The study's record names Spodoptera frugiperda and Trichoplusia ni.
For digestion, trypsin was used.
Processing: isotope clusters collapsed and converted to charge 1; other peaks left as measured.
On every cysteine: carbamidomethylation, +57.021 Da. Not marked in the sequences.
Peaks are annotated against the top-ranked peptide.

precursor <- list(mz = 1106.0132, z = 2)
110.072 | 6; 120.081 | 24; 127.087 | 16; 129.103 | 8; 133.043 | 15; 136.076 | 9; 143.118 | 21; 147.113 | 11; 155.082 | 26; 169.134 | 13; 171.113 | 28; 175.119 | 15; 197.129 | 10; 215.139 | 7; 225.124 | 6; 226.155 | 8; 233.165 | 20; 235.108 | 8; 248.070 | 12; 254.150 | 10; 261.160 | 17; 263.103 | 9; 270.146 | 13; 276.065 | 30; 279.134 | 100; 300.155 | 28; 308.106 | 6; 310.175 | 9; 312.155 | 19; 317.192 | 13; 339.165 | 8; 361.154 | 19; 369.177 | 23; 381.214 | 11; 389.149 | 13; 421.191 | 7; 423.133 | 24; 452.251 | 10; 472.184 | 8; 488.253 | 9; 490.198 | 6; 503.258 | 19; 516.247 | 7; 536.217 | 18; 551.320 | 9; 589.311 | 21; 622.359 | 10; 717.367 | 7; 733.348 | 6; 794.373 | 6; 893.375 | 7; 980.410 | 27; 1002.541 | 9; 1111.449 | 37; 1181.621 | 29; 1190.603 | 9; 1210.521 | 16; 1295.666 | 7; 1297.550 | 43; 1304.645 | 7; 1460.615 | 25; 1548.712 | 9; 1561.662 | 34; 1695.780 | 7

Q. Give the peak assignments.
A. 147.113 y1 +K, 310.175 y2 +Y, 381.214 y3 +A, 452.251 y4 +A, 589.311 y5 +H, 717.367 y6 +Q, 1002.541 y9 +TAL, 1190.603 y11 +GM, 1304.645 y12 +N, 1548.712 y14 +DE, 1695.780 y15 +F, 155.082 b2 +GP, 254.150 b3 +V, 369.177 b4 +D, 516.247 b5 +F, 129.103 y1-H2O, 127.087 a2, 226.155 a3, 488.253 a5, 312.155 internal PVD, 361.154 internal GMTA, 110.072 imm H, 120.081 imm F, 136.076 imm Y

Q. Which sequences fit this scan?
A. GPVDFFDENGMTALQHAAYK (0.99)

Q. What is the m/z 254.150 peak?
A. m/z 254.150, ion b3, the first 3 residues (GPV), charge 1+.

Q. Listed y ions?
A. y1, y2, y3, y4, y5, y6, y9, y11, y12, y14 and y15.

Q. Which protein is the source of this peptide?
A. Ankyrin repeat and MYND domain-containing protein 2 (LOC126912202, A0A9R0F1I1, Spodoptera frugiperda), residues 36 to 55.

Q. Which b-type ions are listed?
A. b2, b3, b4 and b5.